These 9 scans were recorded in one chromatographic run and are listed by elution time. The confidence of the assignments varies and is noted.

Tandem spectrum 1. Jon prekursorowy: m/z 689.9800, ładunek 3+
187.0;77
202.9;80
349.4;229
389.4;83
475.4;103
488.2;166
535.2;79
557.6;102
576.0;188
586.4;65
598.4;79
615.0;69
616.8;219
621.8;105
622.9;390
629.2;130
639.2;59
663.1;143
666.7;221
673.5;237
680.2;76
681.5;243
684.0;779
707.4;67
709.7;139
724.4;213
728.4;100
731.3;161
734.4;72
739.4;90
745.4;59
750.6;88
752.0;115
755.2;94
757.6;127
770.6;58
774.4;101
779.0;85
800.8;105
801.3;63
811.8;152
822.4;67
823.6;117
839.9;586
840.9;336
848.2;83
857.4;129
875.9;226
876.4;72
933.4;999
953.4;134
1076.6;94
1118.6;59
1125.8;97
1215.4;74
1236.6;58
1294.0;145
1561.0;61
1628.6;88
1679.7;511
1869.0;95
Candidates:
- AMDAGC(+57.02)DDYDTKPIELPR via the M+1 peak: 99%
Formula: C86H135N23O32S2
Bond coverage: 8 of 17
Annotation:
* 724.4 = y(6)
* 953.4 = y(8)
* 731.3 = y(12)++
* 488.2 = y(12)+++
* 811.8 = y(13)++
* 839.9 = y(14)++
* 875.9 = y(15)++
* 933.4 = y(16)++
* 202.9 = b(2)
* 389.4 = b(4)
* 557.6 = b(10)++
* 1215.4 = b(11)
* 707.4 = y(6)-NH3
* 684.0 = precursor-H2O+++

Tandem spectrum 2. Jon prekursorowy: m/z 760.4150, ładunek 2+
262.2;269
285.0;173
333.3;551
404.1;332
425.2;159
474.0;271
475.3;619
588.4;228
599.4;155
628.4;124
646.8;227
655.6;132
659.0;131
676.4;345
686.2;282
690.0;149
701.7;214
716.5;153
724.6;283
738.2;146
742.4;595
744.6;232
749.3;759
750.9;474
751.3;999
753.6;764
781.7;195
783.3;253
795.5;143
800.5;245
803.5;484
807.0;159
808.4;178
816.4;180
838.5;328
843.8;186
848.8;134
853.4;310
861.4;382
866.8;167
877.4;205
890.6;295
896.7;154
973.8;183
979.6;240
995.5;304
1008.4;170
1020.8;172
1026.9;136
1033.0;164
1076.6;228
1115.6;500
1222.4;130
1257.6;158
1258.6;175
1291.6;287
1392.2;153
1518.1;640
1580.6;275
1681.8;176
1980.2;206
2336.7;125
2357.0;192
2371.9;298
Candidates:
- LISESVSQSLAAASR via the M+1 peak: 99%
Formula: C63H111N19O24
Bond coverage: 9 of 14
Annotation:
* 262.2 = y(2)
* 333.3 = y(3)
* 404.1 = y(4)
* 475.3 = y(5)
* 588.4 = y(6)
* 803.5 = y(8)
* 890.6 = y(9)
* 1076.6 = y(11)
* 646.8 = y(13)++
* 716.5 = b(7)
* 1115.6 = b(11)
* 1257.6 = b(13)
* 425.2 = b(4)-H2O
* 751.3 = precursor-H2O++

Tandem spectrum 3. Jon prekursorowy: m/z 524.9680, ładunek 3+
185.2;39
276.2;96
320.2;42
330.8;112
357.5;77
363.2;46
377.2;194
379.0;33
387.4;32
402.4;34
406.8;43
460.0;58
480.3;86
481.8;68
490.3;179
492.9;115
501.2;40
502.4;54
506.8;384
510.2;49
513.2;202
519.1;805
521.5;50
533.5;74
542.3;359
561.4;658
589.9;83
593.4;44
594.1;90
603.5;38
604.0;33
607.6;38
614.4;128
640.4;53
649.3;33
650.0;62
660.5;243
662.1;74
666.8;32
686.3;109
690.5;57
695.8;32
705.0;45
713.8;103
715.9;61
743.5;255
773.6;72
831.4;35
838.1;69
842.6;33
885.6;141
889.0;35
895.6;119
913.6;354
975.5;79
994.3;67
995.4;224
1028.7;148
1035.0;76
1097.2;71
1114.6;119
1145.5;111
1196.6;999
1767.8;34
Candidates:
- VKADSIEGLVALTEK: 99%
Formula: C69H121N17O24
Bond coverage: 10 of 14
Annotation:
* 276.2 = y(2)
* 377.2 = y(3)
* 490.3 = y(4)
* 561.4 = y(5)
* 660.5 = y(6)
* 330.8 = y(6)++
* 773.6 = y(7)
* 387.4 = y(7)++
* 480.3 = y(9)++
* 501.2 = b(5)
* 614.4 = b(6)
* 743.5 = b(7)
* 913.6 = b(9)
* 506.8 = b(10)++
* 542.3 = b(11)++
* 1196.6 = b(12)
* 713.8 = b(14)++
* 406.8 = y(8)-H2O++
* 363.2 = b(7)-H2O++
* 895.6 = b(9)-H2O
* 533.5 = b(11)-H2O++
* 589.9 = b(12)-H2O++
* 705.0 = b(14)-H2O++
* 885.6 = a(9)
* 519.1 = precursor-H2O+++

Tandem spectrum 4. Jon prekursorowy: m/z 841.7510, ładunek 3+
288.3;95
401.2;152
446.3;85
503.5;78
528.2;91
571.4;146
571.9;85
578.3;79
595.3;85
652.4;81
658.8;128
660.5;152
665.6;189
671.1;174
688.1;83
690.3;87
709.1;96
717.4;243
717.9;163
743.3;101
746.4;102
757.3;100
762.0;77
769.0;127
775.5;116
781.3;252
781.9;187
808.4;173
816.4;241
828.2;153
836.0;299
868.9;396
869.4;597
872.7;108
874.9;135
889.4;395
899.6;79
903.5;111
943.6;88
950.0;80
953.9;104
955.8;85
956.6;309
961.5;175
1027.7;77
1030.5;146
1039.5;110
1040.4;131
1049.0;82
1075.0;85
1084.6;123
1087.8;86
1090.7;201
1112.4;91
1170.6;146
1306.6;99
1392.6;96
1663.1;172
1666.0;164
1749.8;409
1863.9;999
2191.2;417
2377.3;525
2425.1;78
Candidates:
- GSVMGVSKN(+0.98)GDGMIVEADDTLLGEK: 90%
Formula: C104H175N27O41S2
Bond coverage: 10 of 24
Annotation:
* 446.3 = y(4)
* 660.5 = y(6)
* 775.5 = y(7)
* 961.5 = y(9)
* 1090.7 = y(10)
* 889.4 = y(17)++
* 953.9 = y(18)++
* 1075.0 = y(21)++
* 781.9 = b(16)++
* 874.9 = b(18)++
* 1863.9 = b(19)
* 1039.5 = b(21)++
* 2191.2 = b(22)
* 2377.3 = b(24)
* 872.7 = y(8)-H2O
* 943.6 = y(9)-H2O
* 808.4 = b(17)-H2O++
* 503.5 = a(6)
* 746.4 = b(8) or y(14)++
* 836.0 = precursor-H2O+++

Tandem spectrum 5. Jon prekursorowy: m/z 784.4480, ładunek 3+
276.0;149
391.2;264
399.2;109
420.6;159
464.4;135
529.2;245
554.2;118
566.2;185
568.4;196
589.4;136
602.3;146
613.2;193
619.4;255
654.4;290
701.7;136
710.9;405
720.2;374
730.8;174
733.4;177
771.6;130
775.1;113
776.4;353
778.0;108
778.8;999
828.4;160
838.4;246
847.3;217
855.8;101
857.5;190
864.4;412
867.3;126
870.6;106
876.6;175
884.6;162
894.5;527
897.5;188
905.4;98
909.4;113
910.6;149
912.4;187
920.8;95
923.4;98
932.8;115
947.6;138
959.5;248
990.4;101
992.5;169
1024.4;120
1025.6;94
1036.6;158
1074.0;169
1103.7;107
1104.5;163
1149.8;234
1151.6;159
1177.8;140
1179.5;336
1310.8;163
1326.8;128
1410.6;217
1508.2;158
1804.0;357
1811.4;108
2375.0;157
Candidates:
- IIYRIAENQVDILTIRHGAR: 25%
- VITVQGEKGSLTRSVHPSVDLK via the M+1 peak: 20%
Annotation under the best match:
* 923.4 = y(8)
* 1036.6 = y(9)
* 1151.6 = y(10)
* 847.3 = y(15)++
* 771.6 = b(13)++
* 905.4 = y(8)-H2O
* 894.5 = y(16)-H2O++
* 529.2 = b(4)-NH3
* 947.6 = b(16)-H2O++
* 778.8 = precursor-H2O+++

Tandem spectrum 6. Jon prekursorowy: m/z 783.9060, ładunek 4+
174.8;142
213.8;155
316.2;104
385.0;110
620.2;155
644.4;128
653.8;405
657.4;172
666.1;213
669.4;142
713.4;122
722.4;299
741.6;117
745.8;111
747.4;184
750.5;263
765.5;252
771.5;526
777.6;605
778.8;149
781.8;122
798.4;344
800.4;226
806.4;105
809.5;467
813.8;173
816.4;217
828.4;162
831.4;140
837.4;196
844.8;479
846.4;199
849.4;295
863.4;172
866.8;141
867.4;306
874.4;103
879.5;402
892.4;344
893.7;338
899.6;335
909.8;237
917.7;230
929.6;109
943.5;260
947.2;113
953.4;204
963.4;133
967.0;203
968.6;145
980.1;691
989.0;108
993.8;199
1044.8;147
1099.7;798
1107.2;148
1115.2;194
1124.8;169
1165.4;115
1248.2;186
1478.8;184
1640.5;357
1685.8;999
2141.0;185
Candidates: unknown

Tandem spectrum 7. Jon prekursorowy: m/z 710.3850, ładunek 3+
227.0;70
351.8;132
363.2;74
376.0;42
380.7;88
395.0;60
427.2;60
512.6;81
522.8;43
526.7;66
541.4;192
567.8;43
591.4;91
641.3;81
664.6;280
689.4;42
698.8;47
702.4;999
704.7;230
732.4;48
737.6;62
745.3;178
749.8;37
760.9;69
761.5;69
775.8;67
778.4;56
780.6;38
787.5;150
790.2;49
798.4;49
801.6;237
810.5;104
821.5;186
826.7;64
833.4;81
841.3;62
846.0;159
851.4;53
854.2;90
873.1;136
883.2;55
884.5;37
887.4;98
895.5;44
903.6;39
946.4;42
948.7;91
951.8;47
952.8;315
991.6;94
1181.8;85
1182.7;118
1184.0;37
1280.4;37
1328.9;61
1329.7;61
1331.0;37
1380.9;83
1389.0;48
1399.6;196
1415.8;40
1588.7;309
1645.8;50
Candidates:
- VADVGVVADILEFVPELSEK: 90%
Formula: C97H157N21O32
Bond coverage: 7 of 19
Annotation:
* 363.2 = y(3)
* 702.4 = y(6)
* 351.8 = y(6)++
* 801.6 = y(7)
* 948.7 = y(8)
* 745.3 = y(13)++
* 1588.7 = y(14)
* 873.1 = y(16)++
* 541.4 = b(6)
* 1181.8 = b(12)
* 591.4 = b(12)++
* 1328.9 = b(13)
* 704.7 = precursor-H2O+++
* 1329.7 = b(13) M+1

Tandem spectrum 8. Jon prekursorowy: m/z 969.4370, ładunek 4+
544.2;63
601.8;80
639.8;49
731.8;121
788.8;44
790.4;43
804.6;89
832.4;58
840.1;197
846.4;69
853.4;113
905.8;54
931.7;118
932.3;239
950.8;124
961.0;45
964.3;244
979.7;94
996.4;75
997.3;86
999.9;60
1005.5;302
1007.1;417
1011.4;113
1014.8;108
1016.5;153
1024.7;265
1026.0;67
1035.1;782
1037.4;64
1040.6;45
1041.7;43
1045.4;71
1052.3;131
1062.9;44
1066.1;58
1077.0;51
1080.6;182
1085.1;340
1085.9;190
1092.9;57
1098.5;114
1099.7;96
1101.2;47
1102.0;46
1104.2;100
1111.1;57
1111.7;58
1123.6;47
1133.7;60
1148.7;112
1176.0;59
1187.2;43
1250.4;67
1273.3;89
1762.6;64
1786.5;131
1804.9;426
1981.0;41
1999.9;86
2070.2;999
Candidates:
- GRTEDMIPVAEMMDEVGFWAVETWGGATFDTMHR via the M+2 peak: 90%
Formula: C169H250N44O53S4
Bond coverage: 9 of 33
Annotation:
* 544.2 = y(4)
* 639.8 = y(11)++
* 804.6 = y(14)++
* 840.1 = y(15)++
* 1035.1 = y(18)++
* 731.8 = b(13)++
* 788.8 = b(14)++
* 853.4 = b(15)++
* 1804.9 = b(16)
* 931.7 = b(17)++
* 1133.7 = b(20)++
* 1026.0 = y(18)-H2O++

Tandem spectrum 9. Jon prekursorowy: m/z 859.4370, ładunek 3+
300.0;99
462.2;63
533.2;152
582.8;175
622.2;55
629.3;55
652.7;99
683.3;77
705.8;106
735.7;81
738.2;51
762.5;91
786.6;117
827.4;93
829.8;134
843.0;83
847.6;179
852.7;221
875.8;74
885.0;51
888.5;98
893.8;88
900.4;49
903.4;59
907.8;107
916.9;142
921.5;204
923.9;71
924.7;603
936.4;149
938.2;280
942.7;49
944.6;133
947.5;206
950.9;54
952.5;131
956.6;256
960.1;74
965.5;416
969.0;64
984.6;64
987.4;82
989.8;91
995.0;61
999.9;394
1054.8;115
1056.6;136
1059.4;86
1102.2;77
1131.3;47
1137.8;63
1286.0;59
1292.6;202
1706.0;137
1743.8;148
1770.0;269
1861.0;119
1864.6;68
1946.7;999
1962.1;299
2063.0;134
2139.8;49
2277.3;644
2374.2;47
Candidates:
- DGHELMPWVVQTVQEVVTDLPLA: 90%
Formula: C116H182N28O36S
Bond coverage: 10 of 22
Annotation:
* 300.0 = y(3)
* 629.3 = y(6)
* 827.4 = y(8)
* 956.6 = y(9)
* 683.3 = b(6)
* 533.2 = b(9)++
* 582.8 = b(10)++
* 1292.6 = b(11)
* 875.8 = b(15)++
* 924.7 = b(16)++
* 2277.3 = b(20)
* 2374.2 = b(21)
* 762.5 = b(7)-H2O
* 965.5 = b(17)-H2O++

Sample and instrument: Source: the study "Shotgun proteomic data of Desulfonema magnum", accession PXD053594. The origin of the sample is Desulfonema magnum str. Montpellier. The study asks how the sulfate-reducing Desulfobacteraceae family achieves its broad substrate range, using proteogenomics of six representative species grown on many substrates. This dataset holds shotgun proteomes of Desulfonema magnum cells grown with different single organic substrates (aliphatic acids and aromatic compounds), one run per substrate here. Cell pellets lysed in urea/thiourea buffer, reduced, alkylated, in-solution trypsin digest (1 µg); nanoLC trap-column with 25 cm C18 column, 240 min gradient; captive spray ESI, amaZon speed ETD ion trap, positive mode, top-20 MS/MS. Experimental condition: material: cells; medium: fumarate; extract: whole-cell lysate, in-solution tryptic digest (shotgun). For digestion, trypsin was used. Instrument of acquisition: Bruker Daltonics amaZon series. Fragment m/z values are accurate only to about 0.5.